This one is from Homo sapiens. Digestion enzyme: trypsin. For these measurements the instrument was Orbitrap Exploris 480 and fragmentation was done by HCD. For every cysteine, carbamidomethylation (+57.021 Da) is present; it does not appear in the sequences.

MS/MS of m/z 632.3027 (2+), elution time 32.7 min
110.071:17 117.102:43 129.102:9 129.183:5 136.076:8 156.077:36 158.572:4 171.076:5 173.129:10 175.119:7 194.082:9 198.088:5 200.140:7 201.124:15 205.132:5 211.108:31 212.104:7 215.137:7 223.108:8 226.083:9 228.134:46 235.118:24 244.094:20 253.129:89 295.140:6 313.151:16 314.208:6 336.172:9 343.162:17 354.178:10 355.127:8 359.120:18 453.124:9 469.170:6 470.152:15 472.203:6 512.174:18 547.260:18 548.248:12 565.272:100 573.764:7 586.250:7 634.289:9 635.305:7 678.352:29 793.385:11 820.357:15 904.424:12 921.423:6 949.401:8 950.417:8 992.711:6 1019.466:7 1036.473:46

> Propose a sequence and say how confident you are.
VQDQDLPNTPH (0.99)

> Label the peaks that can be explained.
565.272: y5, 253.129: y2, 228.134: b2, 1036.473: y9, 156.077: y1, 211.108: b2-NH3, 678.352: y6, 235.118: y2-H2O, 244.094: internal-QD, 359.120: internal-DQD, 547.260: y5-H2O, 343.162: b3, 110.071: imm. H, 313.151: internal-PNT, 904.424: y8-NH3, 548.248: y5-NH3, 793.385: y7, 354.178: y3, 336.172: y3-H2O, 586.250: b5, 200.140: a2, 212.104: internal-PN, 573.764: y10-H2O++, 472.203: internal-DQDL, 295.140: internal-PNT-H2O